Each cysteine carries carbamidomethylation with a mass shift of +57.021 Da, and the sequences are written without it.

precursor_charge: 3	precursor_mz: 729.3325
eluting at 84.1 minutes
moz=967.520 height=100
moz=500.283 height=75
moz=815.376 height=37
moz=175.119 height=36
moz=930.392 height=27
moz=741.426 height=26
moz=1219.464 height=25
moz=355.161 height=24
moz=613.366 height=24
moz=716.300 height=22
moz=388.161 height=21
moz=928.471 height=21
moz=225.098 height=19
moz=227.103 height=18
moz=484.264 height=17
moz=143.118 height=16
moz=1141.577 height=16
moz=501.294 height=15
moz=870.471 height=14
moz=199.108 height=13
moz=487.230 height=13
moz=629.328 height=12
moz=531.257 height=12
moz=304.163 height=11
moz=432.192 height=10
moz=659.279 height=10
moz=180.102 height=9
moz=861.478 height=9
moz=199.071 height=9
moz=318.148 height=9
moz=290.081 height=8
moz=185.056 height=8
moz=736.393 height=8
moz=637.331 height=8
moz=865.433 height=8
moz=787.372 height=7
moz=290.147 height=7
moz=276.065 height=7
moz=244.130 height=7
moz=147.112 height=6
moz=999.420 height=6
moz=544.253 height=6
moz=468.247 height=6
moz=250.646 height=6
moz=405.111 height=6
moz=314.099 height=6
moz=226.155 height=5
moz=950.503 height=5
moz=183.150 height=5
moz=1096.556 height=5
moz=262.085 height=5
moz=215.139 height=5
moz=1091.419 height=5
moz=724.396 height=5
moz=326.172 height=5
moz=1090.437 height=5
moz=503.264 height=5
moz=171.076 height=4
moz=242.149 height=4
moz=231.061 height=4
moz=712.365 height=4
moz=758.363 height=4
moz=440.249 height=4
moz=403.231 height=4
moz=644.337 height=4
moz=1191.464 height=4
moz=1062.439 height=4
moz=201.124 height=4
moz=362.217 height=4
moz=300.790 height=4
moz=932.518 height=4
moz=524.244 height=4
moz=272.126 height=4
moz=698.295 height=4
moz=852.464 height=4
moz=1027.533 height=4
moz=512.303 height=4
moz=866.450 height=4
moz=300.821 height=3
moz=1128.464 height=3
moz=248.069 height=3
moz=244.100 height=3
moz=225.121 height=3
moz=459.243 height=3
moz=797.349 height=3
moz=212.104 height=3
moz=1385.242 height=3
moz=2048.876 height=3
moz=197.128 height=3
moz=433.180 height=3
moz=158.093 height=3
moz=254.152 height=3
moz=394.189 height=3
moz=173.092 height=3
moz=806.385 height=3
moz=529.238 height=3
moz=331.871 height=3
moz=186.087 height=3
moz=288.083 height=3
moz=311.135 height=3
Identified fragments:
158.093 → y(1)-NH3
175.119 → y(1)
199.108 → internal-EP-CO
225.098 → b(2)
227.103 → internal-EP
242.149 → internal-QL
248.069 → internal-DC-CO
250.646 → y(4)(2+)
262.085 → internal-CE-CO
272.126 → internal-VGD
276.065 → internal-DC
290.081 → internal-CE
290.147 → y(2)
326.172 → internal-PLD
355.161 → internal-PEQ
362.217 → y(6)-H2O(2+)
388.161 → b(3)
403.231 → y(3)
405.111 → internal-DCE
468.247 → internal-PEQL
484.264 → y(8)(2+)
487.230 → b(4)
500.283 → y(4)
544.253 → b(5)
613.366 → y(5)
659.279 → b(6)
698.295 → b(7)-H2O
716.300 → b(7)
724.396 → y(6)-NH3
741.426 → y(6)
787.372 → a(8)
797.349 → b(8)-H2O
815.376 → b(8)
852.464 → y(7)-H2O
870.471 → y(7)
930.392 → b(9)
950.503 → y(8)-NH3
967.520 → y(8)
1062.439 → a(10)
1090.437 → b(10)
1096.556 → y(9)
1219.464 → b(11)
What it could be:
1) SHYVGDGVDCEPEQLPLDR [99%]
PTMs: only the fixed ones
Cleavages seen: 17 of 18

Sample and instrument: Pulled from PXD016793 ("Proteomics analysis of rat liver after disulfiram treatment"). The sample under study is from Rattus norvegicus. Peptides were generated by digestion with trypsin. Precursors were fragmented using HCD; instrument: Q Exactive.